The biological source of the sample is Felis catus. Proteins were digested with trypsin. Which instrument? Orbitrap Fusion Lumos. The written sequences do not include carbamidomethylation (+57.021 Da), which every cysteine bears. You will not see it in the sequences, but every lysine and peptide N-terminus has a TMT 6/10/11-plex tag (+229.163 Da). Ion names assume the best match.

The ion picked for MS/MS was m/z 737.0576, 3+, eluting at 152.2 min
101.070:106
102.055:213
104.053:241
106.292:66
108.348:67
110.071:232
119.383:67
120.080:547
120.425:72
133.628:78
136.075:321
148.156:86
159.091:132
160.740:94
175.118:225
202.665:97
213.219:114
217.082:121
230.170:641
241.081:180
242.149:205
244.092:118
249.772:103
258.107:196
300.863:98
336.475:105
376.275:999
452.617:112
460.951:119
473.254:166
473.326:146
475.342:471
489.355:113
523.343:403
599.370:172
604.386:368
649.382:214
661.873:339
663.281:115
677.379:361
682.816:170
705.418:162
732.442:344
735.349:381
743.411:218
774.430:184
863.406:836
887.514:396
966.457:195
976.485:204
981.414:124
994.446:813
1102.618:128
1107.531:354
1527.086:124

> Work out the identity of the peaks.
101.070 = Imm-Q, 102.055 = Imm-E, 104.053 = Imm-M, 120.080 = Imm-F, 230.170 = intact tag, 242.149 = internal-LQ, 244.092 = internal-DQ, 258.107 = internal-QE, 376.275 = y(1), 473.254 = b(2), 475.342 = y(2), 604.386 = y(3), 732.442 = y(4), 735.349 = b(4), 863.406 = b(5), 966.457 = a(6), 994.446 = b(6), 1102.618 = y(7), 1107.531 = b(7)

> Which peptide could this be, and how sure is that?
1) QDFDQMLQEIQEVK: high, 99%

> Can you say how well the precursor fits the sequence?
Compared with the calculated m/z (737.0573), the error amounts to +0.3 ppm.